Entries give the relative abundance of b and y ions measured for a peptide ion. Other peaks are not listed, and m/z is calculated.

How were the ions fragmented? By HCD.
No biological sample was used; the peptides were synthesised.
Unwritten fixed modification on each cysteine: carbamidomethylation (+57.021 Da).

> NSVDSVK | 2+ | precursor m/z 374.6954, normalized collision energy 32
634.341=30 (y6+)
547.309=25 (y5+)
448.240=100 (y4+)
333.213=40 (y3+)
301.151=2 (b3+)
246.181=21 (y2+)
202.082=11 (b2+)
147.113=78 (y1+)

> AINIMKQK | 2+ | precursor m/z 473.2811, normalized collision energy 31
874.518=1 (y7+)
799.449=1 (b7+)
761.434=100 (y6+)
647.391=28 (y5+)
534.307=53 (y4+)
437.763=11 (y7++)
412.255=7 (b4+)
403.266=22 (y3+)
381.221=27 (y6++)
324.199=3 (y5++)
299.171=29 (b3+)
275.171=15 (y2+)
185.128=37 (b2+)
147.113=9 (y1+)

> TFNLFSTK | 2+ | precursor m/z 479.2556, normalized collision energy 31
856.456=13 (y7+)
709.388=100 (y6+)
595.345=22 (y5+)
482.261=28 (y4+)
428.732=2 (y7++)
363.166=7 (b3+)
335.193=22 (y3+)
249.123=22 (b2+)
248.160=8 (y2+)
147.113=10 (y1+)

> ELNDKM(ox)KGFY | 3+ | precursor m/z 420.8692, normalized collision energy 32
904.423=3 (y7+)
789.396=3 (y6+)
747.334=3 (b6+)
661.301=7 (y5+)
566.279=5 (y9++)
514.266=12 (y4+)
509.737=15 (y8++)
452.715=13 (y7++)
395.202=10 (y6++)
329.150=7 (y2+)
182.081=100 (y1+)

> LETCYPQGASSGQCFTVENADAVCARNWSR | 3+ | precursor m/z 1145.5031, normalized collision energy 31
1596.688=4 (y28++)
1419.655=3 (y12+)
1384.617=100 (y25++)
1336.090=9 (y24++)
1272.061=31 (y23++)
1243.550=14 (y22++)
1208.032=23 (y21++)
1164.516=16 (y20++)
1121.000=10 (y19++)
1119.548=30 (y9+)
1092.489=3 (y18++)
1028.460=8 (y17++)
1020.445=4 (b9+)
949.442=8 (y7+)
948.445=7 (y16++)
892.387=4 (b7+)
874.910=6 (y15++)
824.386=6 (y14++)
774.852=10 (y13++)
710.331=10 (y12++)
667.276=8 (b5+)
653.309=4 (y11++)
617.791=5 (y10++)
562.273=4 (y4+)
560.277=13 (y9++)
504.212=10 (b4+)
475.225=9 (y7++)
344.182=14 (b3+)
243.134=37 (b2+)
175.119=11 (y1+)

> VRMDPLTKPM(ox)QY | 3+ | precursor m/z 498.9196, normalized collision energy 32
941.524=4 (b8+)
813.429=6 (b7+)
783.371=16 (y6+)
712.381=10 (b6+)
682.323=4 (y5+)
657.339=2 (b11++)
599.297=60 (b5+)
593.310=4 (b10++)
554.228=22 (y4+)
519.792=2 (b9++)
502.244=100 (b4+)
457.175=1 (y3+)
407.218=1 (b7++)
387.217=3 (b3+)
356.694=1 (b6++)
310.140=3 (y2+)
300.152=6 (b5++)
256.177=4 (b2+)
251.626=10 (b4++)
182.081=17 (y1+)
104.051=1 (imm. M)

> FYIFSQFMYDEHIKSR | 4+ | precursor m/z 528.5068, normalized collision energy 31
1178.562=3 (y9+)
1047.522=12 (y8+)
933.451=1 (b7+)
884.458=12 (y7+)
844.398=6 (y13++)
786.382=6 (b6+)
770.864=10 (y12++)
769.432=9 (y6+)
727.348=2 (y11++)
663.319=42 (y10++)
658.324=4 (b5+)
589.785=73 (y9++)
571.292=7 (b4+)
524.265=100 (y8++)
503.330=13 (y4+)
442.733=20 (y7++)
442.548=1 (y10+++)
424.223=22 (b3+)
390.246=14 (y3+)
385.219=16 (y6++)
349.845=1 (y8+++)
320.698=8 (y5++)
311.139=30 (b2+)
262.151=8 (y2+)
175.119=5 (y1+)

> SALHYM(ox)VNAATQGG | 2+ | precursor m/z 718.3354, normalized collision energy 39
1074.504=10 (b10+)
1003.467=31 (b9+)
932.429=40 (b8+)
818.387=43 (b7+)
719.318=76 (b6+)
572.283=76 (b5+)
502.237=42 (b9++)
466.718=29 (b8++)
409.697=6 (b7++)
409.219=100 (b4+)
362.167=7 (y4+)
272.160=4 (b3+)
261.119=18 (y3+)
159.076=17 (b2+)
133.061=21 (y2+)